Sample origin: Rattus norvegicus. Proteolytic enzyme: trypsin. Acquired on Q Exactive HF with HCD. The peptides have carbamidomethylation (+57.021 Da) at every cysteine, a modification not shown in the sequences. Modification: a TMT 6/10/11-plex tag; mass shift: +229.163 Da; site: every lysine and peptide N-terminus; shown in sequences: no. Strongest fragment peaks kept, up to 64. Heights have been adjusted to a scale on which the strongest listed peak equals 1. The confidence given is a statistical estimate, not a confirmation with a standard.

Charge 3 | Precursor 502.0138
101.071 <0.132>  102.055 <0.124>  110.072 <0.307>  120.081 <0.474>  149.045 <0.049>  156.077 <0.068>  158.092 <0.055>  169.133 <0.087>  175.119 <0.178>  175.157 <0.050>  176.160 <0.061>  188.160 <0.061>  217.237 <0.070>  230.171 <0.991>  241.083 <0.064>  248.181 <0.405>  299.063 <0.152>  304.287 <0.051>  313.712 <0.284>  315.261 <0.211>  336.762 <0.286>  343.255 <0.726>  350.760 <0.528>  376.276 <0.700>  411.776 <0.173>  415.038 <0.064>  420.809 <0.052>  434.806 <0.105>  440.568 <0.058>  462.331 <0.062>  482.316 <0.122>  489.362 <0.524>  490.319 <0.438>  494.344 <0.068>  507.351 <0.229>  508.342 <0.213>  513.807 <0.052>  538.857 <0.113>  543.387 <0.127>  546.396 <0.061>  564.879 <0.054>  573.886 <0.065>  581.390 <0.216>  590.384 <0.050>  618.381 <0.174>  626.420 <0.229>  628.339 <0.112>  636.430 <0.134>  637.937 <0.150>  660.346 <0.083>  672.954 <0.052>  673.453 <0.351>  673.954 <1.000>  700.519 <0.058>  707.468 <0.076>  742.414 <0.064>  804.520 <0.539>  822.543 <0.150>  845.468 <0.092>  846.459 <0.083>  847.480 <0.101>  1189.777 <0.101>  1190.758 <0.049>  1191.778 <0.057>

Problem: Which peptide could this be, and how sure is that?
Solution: {"LKPAFIK": "99%"}

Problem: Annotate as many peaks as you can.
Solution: Imm-F (120.081), whole tag (230.171), a1 (315.261), b1 (343.255), b2^2 (350.760), y1 (376.276), b4^2 (434.806), y2 (489.362), b5^2 (508.342), b6^2 (564.879), y6^2 (581.390), y3 (636.430), b2 (700.519), y4 (707.468), y5 (804.520)

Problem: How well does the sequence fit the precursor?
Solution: By calculation the m/z is 502.0125, which means an error of +2.6 ppm.

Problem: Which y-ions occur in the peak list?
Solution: y1, y2, y3, y4, y5 and y6.

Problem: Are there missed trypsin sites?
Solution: It has none.

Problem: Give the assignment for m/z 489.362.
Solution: m/z 489.362 is labelled y2, which refers to the last 2 residues (IK), charge 1+.